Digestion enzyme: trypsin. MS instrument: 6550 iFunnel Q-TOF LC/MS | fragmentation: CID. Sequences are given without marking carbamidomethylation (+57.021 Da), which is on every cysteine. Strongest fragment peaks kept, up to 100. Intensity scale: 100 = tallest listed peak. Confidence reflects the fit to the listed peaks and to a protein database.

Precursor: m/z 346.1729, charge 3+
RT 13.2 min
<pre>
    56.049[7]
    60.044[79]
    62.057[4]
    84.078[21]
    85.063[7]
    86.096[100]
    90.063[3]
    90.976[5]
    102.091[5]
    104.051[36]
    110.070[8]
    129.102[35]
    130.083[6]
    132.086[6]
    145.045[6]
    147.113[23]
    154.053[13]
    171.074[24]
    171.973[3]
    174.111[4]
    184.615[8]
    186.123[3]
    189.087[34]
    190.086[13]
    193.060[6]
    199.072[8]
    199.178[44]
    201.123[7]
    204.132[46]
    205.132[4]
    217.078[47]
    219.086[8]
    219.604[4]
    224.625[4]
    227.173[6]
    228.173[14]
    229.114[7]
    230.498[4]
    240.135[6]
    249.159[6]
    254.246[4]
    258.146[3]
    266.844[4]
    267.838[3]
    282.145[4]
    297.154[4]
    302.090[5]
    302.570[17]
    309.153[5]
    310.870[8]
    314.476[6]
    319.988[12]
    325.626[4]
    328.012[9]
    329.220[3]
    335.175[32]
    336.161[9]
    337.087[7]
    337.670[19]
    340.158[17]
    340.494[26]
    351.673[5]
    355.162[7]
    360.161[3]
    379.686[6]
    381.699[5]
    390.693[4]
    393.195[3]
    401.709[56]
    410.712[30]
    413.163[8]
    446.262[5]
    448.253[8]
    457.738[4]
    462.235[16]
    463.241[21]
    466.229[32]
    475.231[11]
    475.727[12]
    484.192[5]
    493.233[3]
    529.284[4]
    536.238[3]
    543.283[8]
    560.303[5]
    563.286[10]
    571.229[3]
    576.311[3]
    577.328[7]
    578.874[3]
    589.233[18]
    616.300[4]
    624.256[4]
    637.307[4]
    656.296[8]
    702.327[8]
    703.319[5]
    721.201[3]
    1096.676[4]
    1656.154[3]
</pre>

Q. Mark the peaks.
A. y1 = 147.113, y2 = 204.132, y3 = 335.175, y4 = 448.253, y5 = 563.286, y5^2+ = 282.145, y7^2+ = 410.712, y8^2+ = 475.231, b2 = 217.078, b6 = 702.327, b6^2+ = 351.673, y1-H2O = 129.102, y2-H2O = 186.123, y7-H2O^2+ = 401.709, y8-H2O^2+ = 466.229, b2-H2O = 199.072, b5-H2O = 571.229, a1 = 60.044, a2 = 189.087, prec-NH3^3+ = 340.494, internal EK-H2O = 240.135, internal EK = 258.146, imm. L/I = 86.096, imm. M = 104.051

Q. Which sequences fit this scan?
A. SEEKDLMGK
Match probability: 99%

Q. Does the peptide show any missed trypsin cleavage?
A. Cleavage was missed after K4, for a total of 1.

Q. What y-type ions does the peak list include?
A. y1, y2, y3, y4, y5, y7 and y8.

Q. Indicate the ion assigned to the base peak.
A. m/z: 86.096 | Ion: imm. L/I | Description: the immonium ion of leucine or isoleucine

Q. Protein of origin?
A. Elongation factor 2 (L484_016271, W9R0F3, Morus notabilis), residues 345 to 353.